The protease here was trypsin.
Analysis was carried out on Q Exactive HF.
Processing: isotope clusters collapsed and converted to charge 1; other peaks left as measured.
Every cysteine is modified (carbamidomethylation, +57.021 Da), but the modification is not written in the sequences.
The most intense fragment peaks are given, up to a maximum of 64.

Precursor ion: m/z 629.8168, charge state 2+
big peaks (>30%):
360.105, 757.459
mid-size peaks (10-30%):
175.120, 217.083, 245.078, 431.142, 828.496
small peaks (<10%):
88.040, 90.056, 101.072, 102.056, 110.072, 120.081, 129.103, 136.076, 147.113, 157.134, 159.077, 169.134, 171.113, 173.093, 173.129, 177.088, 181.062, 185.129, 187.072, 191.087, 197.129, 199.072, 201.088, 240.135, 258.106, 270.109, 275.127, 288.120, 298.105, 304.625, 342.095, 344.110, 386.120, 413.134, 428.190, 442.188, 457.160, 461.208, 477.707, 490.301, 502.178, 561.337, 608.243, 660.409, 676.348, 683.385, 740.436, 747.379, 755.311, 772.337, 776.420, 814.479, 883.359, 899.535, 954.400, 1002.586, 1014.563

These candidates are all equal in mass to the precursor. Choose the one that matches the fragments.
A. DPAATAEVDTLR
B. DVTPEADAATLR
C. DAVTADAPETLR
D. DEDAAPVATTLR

D (DEDAAPVATTLR). Matched b and y ion counts: 1 for A, 1 for B, 2 for C and 12 for D.

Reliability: secure
Assigned peaks: y7 at 757.459, b3 at 360.105, b2 at 245.078, y8 at 828.496, a2 at 217.083, b4 at 431.142, y1 at 175.120, y10 at 1014.563, y5 at 561.337, y9 at 899.535, DA internal at 187.072, Imm-E at 102.056, AT internal at 173.093, PV-CO internal at 169.134, DA-CO internal at 159.077, y6 at 660.409, b3-H2O at 342.095, y7-NH3 at 740.436, PV internal at 197.129, b5 at 502.178, a1 at 88.040, VA internal at 171.113, b4-H2O at 413.134, y4 at 490.301, AAP internal at 240.135